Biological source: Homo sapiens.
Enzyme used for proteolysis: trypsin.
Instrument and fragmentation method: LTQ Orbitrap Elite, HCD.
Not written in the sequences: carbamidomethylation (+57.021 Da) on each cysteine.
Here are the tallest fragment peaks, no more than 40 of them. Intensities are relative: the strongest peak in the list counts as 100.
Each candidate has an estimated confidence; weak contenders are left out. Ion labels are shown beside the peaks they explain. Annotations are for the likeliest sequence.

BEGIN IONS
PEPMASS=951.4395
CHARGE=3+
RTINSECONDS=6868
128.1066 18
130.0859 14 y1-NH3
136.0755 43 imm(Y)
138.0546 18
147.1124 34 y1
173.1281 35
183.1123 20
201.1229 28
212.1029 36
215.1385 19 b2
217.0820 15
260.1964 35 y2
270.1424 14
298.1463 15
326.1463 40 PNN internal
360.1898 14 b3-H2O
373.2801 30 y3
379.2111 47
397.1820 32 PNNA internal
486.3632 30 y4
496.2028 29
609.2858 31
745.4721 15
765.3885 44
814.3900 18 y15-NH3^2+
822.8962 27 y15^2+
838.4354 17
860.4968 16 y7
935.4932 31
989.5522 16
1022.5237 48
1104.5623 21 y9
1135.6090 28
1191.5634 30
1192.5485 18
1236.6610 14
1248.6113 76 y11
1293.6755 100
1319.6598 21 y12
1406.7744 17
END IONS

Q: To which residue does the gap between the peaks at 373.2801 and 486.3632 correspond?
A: The separation is 113.0831, consistent with leucine or isoleucine (L/I) at residue mass 113.0841.

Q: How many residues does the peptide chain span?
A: Length: 25 residues.

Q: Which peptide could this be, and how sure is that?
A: LTYTNWNEGEPNNAGSDEDCVLLLK - 99%

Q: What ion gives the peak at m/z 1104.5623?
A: The ion y9 accounts for m/z 1104.5623: the last 9 residues (DEDCVLLLK), charge 1+.